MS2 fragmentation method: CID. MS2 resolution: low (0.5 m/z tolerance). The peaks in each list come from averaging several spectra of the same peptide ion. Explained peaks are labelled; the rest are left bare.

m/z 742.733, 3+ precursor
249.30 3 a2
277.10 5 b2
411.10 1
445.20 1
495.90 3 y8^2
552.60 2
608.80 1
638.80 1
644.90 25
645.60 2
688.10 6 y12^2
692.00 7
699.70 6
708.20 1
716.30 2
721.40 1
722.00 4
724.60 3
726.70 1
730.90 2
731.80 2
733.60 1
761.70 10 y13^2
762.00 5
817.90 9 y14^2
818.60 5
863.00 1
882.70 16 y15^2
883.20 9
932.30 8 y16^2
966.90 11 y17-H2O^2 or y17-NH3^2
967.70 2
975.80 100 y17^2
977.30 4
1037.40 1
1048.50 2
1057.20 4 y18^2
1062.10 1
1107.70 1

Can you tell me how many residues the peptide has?
It has 19 residues.

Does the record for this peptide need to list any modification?
Yes, report carbamidomethylation on C13.

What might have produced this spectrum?
LYSVELFSAILSC(+57.02)RPTELK
Certainty: 99%